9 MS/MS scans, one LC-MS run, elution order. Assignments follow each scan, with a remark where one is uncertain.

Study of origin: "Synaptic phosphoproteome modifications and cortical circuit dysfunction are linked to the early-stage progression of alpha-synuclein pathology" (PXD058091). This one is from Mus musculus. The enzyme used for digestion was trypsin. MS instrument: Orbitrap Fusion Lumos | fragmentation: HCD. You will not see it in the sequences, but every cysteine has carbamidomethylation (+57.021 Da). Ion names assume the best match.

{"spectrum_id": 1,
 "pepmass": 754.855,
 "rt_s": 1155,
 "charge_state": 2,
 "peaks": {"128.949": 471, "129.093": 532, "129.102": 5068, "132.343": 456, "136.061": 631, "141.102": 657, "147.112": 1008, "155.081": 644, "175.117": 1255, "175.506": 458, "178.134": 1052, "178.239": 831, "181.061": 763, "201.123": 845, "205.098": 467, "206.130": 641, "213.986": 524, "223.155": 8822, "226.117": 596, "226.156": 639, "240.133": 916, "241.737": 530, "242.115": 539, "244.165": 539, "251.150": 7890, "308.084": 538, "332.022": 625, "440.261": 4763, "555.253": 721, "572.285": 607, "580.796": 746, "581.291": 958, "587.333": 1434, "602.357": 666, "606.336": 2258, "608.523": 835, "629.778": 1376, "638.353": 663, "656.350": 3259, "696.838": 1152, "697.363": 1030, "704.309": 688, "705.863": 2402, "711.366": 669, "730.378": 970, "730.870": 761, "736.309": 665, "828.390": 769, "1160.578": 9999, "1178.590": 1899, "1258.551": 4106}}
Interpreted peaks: 175.117 = y1 +R | 440.261 = y4 +PPA | 704.309 = y6 +PS(ph) | 1258.551 = y12 | 629.778 = y12^2 | 251.150 = b2 +HL | 606.336 = y6-98 | 1160.578 = y12-98 | 580.796 = y12-98^2 | 223.155 = a2 | 705.863 = p-98^2 | 155.081 = int(PG) | 226.117 = int(QP) | 555.253 = int(PGSGQQ)
Top hit: HLPGSGQQPS(ph)PPAR
Estimated confidence: 0.90
Competing matches: none close
Matched intensity: 57%
Stretches of unproven order: H1-L2, P3-Q8, P9-S10, P11-A13

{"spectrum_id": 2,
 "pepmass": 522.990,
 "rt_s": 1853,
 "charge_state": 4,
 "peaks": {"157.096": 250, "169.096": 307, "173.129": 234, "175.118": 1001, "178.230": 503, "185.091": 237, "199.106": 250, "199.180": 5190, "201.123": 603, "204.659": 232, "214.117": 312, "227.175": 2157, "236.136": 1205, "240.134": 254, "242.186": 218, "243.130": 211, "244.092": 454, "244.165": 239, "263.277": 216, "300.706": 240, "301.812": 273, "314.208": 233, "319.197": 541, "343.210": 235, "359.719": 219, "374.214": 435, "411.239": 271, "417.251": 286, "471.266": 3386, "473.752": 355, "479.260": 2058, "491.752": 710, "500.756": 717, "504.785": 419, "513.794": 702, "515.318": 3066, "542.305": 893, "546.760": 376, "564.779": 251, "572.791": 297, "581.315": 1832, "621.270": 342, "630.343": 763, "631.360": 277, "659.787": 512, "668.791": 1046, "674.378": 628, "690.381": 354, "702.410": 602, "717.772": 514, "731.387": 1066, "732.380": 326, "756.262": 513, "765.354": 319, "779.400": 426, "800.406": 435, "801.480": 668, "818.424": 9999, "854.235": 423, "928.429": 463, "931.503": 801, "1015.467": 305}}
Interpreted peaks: 175.118 = y1 +R | 374.214 = y3 +AQ | 471.266 = y4 +P | 236.136 = y4^2 | 542.305 = y5 +A | 581.315 = b5 | 717.772 = b12^2 | 546.760 = b10-98^2 | 668.791 = b12-98^2 | 240.134 = int(APA)
Top hit: RHSSLPTES(ph)DEDIAPAQR
Estimated confidence: 0.70
Competing matches: RHSSLPT(ph)ESDEDIAPAQR 0.20
Same sequence; the site is what is uncertain.
Likely interfering peptide: LLSTDPVTAK/2 at m/z 522.80, with 227.175 = b2 | 314.208 = b3 | 319.197 = y3 | 515.318 = y5 | 630.343 = y6 | 731.387 = y7 | 818.424 = y8 | 931.503 = y9

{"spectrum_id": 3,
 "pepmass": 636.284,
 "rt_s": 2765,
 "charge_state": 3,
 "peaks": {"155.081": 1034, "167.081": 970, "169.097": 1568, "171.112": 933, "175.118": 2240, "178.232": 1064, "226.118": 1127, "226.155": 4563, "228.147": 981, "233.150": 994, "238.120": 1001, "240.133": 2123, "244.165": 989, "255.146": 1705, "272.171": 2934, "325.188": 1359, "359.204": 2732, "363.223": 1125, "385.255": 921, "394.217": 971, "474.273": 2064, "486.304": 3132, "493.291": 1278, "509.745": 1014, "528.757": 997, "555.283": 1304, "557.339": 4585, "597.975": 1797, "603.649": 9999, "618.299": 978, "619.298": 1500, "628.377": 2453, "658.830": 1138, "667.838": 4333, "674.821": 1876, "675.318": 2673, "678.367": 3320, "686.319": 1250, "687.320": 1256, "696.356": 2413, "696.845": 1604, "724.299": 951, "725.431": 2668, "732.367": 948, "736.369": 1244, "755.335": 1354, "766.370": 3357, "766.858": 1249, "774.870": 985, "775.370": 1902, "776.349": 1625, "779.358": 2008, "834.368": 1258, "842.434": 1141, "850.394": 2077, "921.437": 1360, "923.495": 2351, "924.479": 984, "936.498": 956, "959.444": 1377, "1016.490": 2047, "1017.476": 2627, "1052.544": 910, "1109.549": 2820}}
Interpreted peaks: 175.118 = y1 +R | 272.171 = y2 +P | 385.255 = y3 +L | 486.304 = y4 +T | 557.339 = y5 +A | 628.377 = y6 +A | 725.431 = y7 +P | 363.223 = y7^2 | 171.112 = b2 +GL | 255.146 = y2-17 | 923.495 = y9-98 | 1052.544 = y10-98 | 1109.549 = y11-98 | 555.283 = y11-98^2 | 667.838 = y14-98^2 | 696.356 = y15-98^2 | 226.118 = int(PGA) | 240.133 = int(PAA)
Top hit: GLCSGPGAGEES(ph)PAATLPR
Estimated confidence: 0.99
Competing matches: none close
Matched intensity: 33%
Stretches of unproven order: G1-L2, C3-S12

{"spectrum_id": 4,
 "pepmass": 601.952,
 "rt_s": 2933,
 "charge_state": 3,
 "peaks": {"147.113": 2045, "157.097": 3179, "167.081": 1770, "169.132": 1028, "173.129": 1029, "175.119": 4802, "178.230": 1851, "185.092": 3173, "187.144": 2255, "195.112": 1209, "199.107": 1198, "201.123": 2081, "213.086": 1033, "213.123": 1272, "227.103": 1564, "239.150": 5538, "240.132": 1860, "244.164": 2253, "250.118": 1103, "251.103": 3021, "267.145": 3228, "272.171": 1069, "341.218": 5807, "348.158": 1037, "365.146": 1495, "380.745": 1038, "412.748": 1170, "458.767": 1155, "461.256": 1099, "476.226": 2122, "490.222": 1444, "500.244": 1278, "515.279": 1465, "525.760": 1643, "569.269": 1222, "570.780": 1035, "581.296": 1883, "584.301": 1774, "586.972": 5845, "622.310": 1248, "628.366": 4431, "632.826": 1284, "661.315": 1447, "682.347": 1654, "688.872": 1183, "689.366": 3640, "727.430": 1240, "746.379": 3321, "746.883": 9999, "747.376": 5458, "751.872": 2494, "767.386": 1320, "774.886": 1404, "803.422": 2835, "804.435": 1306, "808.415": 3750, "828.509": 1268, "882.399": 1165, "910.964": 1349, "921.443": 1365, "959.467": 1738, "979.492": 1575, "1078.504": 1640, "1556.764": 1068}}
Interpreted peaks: 147.113 = y1 +K | 244.164 = y2 +P | 341.218 = y3 +P | 515.279 = y5 +SS | 628.366 = y6 +L | 727.430 = y7 +V | 412.748 = y8^2 +P | 185.092 = b2 +SP | 167.081 = b2-18 | 1078.504 = b11-98 | 157.097 = a2
Top hit: SPSDLS(ph)PESPVLSSPPK
Estimated confidence: 0.50
Competing matches: SPSDLSPES(ph)PVLSSPPK 0.35; S(ph)PSDLSPESPVLSSPPK 0.10
Same sequence; the site is what is uncertain.

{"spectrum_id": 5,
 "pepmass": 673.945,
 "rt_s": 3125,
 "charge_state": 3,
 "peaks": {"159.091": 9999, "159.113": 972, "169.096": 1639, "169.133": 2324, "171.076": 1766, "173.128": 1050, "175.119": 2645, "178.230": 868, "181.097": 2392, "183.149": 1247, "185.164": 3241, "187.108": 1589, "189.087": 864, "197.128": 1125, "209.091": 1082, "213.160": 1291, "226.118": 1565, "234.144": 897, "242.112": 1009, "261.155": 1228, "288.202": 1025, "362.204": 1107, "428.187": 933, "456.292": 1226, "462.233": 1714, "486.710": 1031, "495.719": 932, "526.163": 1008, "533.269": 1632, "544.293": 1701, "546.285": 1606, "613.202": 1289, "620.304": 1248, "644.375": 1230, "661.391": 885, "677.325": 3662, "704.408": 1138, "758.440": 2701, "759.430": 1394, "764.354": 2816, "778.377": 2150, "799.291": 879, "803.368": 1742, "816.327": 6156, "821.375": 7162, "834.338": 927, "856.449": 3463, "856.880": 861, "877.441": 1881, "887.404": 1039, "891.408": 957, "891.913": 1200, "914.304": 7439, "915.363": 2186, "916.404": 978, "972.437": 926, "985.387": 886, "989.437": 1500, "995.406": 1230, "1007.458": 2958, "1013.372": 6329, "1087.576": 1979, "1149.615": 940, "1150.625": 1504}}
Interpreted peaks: 261.155 = y2 +NK | 462.233 = y4 +SN | 533.269 = y5 +A | 620.304 = y6 +S | 677.325 = y7 +G | 764.354 = y8 +S | 821.375 = y9 +G | 1007.458 = y10 +W | 526.163 = b4 | 613.202 = b5 +S | 799.291 = b6 +W | 914.304 = b7 +D | 1013.372 = b8 +V | 803.368 = y9-18 | 989.437 = y10-18 | 495.719 = y10-17^2 | 428.187 = b4-98 | 816.327 = b7-98 | 159.091 = immonium W
Top hit: RS(ph)SDSWDVWGSGSASNNK
Estimated confidence: 0.55
Competing matches: RSS(ph)DSWDVWGSGSASNNK 0.40
Same sequence; the site is what is uncertain.

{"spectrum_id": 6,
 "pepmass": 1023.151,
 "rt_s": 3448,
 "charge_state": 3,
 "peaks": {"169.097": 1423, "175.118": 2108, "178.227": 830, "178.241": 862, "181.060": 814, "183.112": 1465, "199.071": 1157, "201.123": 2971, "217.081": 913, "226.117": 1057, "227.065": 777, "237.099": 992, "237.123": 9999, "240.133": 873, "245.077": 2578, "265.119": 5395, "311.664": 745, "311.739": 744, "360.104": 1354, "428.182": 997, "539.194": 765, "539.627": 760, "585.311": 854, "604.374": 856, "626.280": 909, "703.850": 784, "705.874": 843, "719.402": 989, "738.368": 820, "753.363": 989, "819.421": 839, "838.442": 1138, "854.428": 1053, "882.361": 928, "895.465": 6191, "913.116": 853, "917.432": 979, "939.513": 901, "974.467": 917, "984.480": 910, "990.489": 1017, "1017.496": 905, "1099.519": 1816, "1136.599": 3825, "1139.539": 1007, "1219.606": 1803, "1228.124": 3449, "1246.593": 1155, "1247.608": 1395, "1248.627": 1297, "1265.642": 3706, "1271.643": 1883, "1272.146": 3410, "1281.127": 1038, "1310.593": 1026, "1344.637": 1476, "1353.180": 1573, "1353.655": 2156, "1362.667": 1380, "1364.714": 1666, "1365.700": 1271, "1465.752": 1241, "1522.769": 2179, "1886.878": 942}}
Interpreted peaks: 175.118 = y1 +R | 838.442 = y7 | 895.465 = y8 +G | 1136.599 = y10 +LQ | 1265.642 = y11 +E | 1364.714 = y12 +V | 1465.752 = y13 +T | 1522.769 = y14 +G | 265.119 = b2 +TY | 428.182 = b3 +Y | 1248.627 = y11-17 | 1219.606 = y21-18^2 | 1228.124 = y22-98^2 | 1271.643 = y23-98^2 | 1353.180 = y24-98^2 | 1099.519 = b9-98 | 1310.593 = b11-98 | 917.432 = b16-98^2 | 237.123 = a2 | 990.489 = p-98^3 | 183.112 = int(TV-18) | 201.123 = int(TV) | 1272.146 = y23-98^2 iso1
Top hit: TYYSPVYRS(ph)PNHGTVELQGSQTALYR
Estimated confidence: 0.90
Competing matches: TYYS(ph)PVYRSPNHGTVELQGSQTALYR 0.05
Same sequence; the site is what is uncertain.
Matched intensity: 59%
Stretches of unproven order: T1-Y2, S4-H12, L17-Q18, S20-Y25

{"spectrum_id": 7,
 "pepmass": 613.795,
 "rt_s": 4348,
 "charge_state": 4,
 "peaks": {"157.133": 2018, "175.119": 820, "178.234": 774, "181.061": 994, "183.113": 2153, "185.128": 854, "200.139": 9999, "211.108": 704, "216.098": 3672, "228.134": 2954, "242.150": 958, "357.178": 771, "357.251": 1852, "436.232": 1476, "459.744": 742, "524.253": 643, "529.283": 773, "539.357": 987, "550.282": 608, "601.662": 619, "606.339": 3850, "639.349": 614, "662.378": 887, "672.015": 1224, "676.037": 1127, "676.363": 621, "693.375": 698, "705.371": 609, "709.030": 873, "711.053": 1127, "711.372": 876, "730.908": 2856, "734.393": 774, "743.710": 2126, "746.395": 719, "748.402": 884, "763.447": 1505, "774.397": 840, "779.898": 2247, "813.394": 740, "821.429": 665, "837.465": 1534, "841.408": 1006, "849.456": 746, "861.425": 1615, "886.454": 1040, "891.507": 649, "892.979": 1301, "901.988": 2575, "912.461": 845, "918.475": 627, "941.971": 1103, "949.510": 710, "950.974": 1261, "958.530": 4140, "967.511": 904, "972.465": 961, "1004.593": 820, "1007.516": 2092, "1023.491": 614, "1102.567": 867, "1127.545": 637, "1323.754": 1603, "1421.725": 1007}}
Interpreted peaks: 175.119 = y1 +R | 436.232 = y3 +NF | 606.339 = y5 +GL | 734.393 = y6 +Q | 821.429 = y7 +S | 918.475 = y8 +P | 459.744 = y8^2 | 185.128 = b2 +AL | 157.133 = a2
Top hit: ALFDY(ph)DKTKDSGLPSQGLNFR
Estimated confidence: 0.45
Competing matches: ALFDYDKTKDS(ph)GLPSQGLNFR 0.30; ALFDYDKT(ph)KDSGLPSQGLNFR 0.15
Same sequence; the site is what is uncertain.

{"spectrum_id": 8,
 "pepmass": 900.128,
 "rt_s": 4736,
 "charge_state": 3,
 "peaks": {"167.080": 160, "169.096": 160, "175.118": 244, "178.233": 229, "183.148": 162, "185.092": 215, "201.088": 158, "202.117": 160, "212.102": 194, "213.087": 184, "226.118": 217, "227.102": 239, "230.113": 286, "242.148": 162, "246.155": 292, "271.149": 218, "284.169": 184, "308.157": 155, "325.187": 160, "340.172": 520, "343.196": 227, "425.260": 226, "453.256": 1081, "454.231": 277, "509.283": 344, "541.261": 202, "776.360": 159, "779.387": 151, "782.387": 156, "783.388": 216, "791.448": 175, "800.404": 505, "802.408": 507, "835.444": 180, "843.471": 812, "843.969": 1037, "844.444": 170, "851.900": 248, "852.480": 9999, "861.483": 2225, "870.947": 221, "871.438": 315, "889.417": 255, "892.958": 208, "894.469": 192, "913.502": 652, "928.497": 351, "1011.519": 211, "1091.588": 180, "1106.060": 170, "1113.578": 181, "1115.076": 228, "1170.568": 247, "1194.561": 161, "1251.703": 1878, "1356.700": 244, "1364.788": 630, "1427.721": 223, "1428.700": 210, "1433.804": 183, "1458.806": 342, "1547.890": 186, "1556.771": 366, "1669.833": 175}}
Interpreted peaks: 284.169 = y2 +HK | 509.283 = y4 +PQ | 800.404 = y7 +GFS | 928.497 = y8 +K | 1356.700 = y12 | 1427.721 = y13 +A | 1556.771 = y14 +E | 1669.833 = y15 +I | 870.947 = y16^2 +A | 230.113 = b2 +QT | 343.196 = b3 +L | 782.387 = y7-18 | 783.388 = y7-17 | 1106.060 = y21-17^2 | 212.102 = b2-18 | 213.087 = b2-17 | 325.187 = b3-18 | 454.231 = b4-17 | 541.261 = b5-17 | 1011.519 = b10-18 | 202.117 = a2
Top hit: QTLQSATVEAIEADEAIKGFSPQHK
Estimated confidence: 0.90
Competing matches: none close
Matched intensity: 16%
Stretches of unproven order: Q1-T2, Q4-E9, D14-I17, G19-S21, P22-Q23, H24-K25

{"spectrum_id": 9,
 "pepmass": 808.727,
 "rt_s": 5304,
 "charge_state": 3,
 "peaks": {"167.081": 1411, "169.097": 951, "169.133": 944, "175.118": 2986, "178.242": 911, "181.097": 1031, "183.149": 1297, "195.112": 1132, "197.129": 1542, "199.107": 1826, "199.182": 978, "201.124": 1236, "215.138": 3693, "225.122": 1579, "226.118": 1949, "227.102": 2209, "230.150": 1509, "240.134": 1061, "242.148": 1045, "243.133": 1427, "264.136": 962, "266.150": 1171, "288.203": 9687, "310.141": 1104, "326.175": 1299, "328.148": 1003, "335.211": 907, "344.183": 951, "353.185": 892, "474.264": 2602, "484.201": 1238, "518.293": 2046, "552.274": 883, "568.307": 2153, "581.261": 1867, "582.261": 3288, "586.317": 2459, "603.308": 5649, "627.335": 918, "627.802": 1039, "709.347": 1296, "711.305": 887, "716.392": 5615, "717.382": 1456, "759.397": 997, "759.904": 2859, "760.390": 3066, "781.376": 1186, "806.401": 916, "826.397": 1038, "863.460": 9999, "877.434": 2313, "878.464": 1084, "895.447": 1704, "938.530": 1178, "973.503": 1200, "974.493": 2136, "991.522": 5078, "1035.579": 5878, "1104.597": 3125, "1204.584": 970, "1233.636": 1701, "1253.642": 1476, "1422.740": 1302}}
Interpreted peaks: 175.118 = y1 +R | 288.203 = y2 +L | 474.264 = y4 +AD | 603.308 = y5 +E | 716.392 = y6 +I | 863.460 = y7 +F | 991.522 = y8 +Q | 1104.597 = y9 +L | 1233.636 = y10 +E | 243.133 = b2 +EL | 344.183 = b3 +T | 586.317 = b5 +KN | 973.503 = y8-18 | 974.493 = y8-17 | 225.122 = b2-18 | 326.175 = b3-18 | 568.307 = b5-18 | 895.447 = b8-98 | 215.138 = a2 | 181.097 = int(PT-18) | 199.107 = int(PT) | 227.102 = int(PE) | 230.150 = int(TK) | 242.148 = int(LQ) | 310.141 = int(PTE-18) | 328.148 = int(PTE)
Top hit: ELTKNPET(ph)PTELQFIEADLR
Estimated confidence: 0.95
Competing matches: none close
Matched intensity: 57%
Stretches of unproven order: E1-L2, K4-N5, P6-T10, A17-D18